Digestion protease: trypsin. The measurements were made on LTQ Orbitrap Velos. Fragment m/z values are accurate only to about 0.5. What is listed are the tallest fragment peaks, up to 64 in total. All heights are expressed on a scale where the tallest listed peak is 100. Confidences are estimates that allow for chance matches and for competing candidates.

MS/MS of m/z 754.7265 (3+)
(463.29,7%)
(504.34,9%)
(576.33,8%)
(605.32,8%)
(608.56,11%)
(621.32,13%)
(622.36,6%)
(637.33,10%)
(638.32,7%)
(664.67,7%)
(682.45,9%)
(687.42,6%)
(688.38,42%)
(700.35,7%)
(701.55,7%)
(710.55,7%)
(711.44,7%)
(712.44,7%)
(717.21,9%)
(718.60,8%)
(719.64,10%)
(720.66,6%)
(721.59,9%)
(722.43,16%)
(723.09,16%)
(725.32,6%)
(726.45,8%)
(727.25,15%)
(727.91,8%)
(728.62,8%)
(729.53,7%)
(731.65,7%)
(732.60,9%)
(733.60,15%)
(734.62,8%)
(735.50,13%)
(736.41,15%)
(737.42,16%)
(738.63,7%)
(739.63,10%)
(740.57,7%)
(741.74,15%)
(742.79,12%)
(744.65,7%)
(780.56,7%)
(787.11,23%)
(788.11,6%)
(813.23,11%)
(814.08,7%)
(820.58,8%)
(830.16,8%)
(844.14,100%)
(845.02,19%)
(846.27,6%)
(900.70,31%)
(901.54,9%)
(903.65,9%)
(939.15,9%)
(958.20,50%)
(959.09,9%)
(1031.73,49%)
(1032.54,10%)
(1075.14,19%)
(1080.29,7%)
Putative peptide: LSFDINEDIAAPYIATGARPK 99%
Elemental formula: C102H160N26O32
Precursor mass error: -5.1 ppm
Intensity explained: 44%
Backbone bonds with an ion: 10 of 20
Order not fixed by the main ion series: D8-I9, A10-Y13, A15-K21
Fragment assignments:
(463.29,7%) "b4"
(504.34,9%) "n/a"
(576.33,8%) "b5"
(605.32,8%) "n/a"
(608.56,11%) "y12^2"
(621.32,13%) "n/a"
(622.36,6%) "n/a"
(637.33,10%) "n/a"
(638.32,7%) "n/a"
(664.67,7%) "n/a"
(682.45,9%) "n/a"
(687.42,6%) "n/a"
(688.38,42%) "y19^3"
(700.35,7%) "y7"
(701.55,7%) "n/a"
(710.55,7%) "n/a"
(711.44,7%) "n/a"
(712.44,7%) "n/a"
(717.21,9%) "n/a"
(718.60,8%) "n/a"
(719.64,10%) "n/a"
(720.66,6%) "n/a"
(721.59,9%) "n/a"
(722.43,16%) "y14^2"
(723.09,16%) "n/a"
(725.32,6%) "b13^2"
(726.45,8%) "n/a"
(727.25,15%) "n/a"
(727.91,8%) "n/a"
(728.62,8%) "n/a"
(729.53,7%) "n/a"
(731.65,7%) "n/a"
(732.60,9%) "n/a"
(733.60,15%) "n/a"
(734.62,8%) "n/a"
(735.50,13%) "n/a"
(736.41,15%) "n/a"
(737.42,16%) "n/a"
(738.63,7%) "n/a"
(739.63,10%) "n/a"
(740.57,7%) "n/a"
(741.74,15%) "n/a"
(742.79,12%) "n/a"
(744.65,7%) "n/a"
(780.56,7%) "n/a"
(787.11,23%) "y15^2"
(788.11,6%) "n/a"
(813.23,11%) "n/a"
(814.08,7%) "n/a"
(820.58,8%) "n/a"
(830.16,8%) "n/a"
(844.14,100%) "y16^2"
(845.02,19%) "n/a"
(846.27,6%) "n/a"
(900.70,31%) "y17^2"
(901.54,9%) "n/a"
(903.65,9%) "n/a"
(939.15,9%) "n/a"
(958.20,50%) "y18^2"
(959.09,9%) "n/a"
(1031.73,49%) "y19^2"
(1032.54,10%) "n/a"
(1075.14,19%) "y20^2"
(1080.29,7%) "n/a"